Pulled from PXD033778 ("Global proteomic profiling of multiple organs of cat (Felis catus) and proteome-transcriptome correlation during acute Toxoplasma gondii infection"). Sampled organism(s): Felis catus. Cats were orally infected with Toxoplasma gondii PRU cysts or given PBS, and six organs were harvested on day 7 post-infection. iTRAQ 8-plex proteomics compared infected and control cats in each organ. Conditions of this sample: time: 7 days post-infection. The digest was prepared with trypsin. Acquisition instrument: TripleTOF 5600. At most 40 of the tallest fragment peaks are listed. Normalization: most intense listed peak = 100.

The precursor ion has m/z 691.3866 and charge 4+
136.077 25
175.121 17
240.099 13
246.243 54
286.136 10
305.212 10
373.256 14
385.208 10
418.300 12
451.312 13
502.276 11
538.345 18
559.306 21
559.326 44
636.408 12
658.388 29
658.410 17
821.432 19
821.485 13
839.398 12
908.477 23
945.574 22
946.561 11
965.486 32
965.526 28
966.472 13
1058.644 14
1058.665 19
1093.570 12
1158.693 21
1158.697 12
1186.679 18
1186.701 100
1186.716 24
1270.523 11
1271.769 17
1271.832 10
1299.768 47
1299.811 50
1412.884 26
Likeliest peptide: (+304.21)-LLREELQLLQEQGSYVGEVVR
Certainty: firm, 99%
Not ruled out: none
Modified residues: an iTRAQ 8-plex tag on the N-terminus | Formula: C115[13C]7H204N33[15N]O38 | Calculated monoisotopic mass: 2761.5281 Da | Error: -3.9 ppm | Share of listed intensity explained: 41% | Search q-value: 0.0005 | From protein: Proteasome 26S subunit, ATPase 5 (PSMC5, A0ABI7XDB5) | Location: 118-138
Interpreted peaks: immonium Y 136.077, y1 175.121, intact tag 305.212, y3 373.256, internal VGEV 385.208, b1 418.300, y5 559.326, y6 658.388, y8 908.477, b5 945.574, y9 965.486, b6 1058.644, y10 1093.570, b7 1186.716, b8 1299.811, b9 1412.884